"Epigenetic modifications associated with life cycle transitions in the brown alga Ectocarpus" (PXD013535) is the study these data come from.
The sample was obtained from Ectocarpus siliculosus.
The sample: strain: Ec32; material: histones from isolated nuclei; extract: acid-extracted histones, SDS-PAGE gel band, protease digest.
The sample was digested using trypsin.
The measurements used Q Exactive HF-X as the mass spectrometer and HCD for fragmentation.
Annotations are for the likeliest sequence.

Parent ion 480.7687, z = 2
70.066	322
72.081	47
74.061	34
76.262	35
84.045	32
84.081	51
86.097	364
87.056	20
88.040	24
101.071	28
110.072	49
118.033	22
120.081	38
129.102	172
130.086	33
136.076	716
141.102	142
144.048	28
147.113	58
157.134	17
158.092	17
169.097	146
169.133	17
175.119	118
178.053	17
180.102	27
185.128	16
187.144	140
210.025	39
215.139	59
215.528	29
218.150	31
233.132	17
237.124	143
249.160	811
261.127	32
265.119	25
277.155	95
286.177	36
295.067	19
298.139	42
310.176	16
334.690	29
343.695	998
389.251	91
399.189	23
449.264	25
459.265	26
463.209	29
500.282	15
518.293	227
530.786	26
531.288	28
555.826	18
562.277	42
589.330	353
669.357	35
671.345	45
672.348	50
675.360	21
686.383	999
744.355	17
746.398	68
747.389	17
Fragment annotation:
175.119	y1+ +R
463.209	y4+ +GC(+71.04)G
562.277	y5+ +V
675.360	y6+ +I
746.398	y7+ +A
215.139	b2+ +TI
286.177	b3+ +A
158.092	y1-NH3+
74.061	a1+
187.144	a2+
72.081	imm. V
86.097	imm. L/I
Sequences that fit:
1) TIAIVGC(+71.04)GR | 0.40
2) something unlisted | 0.60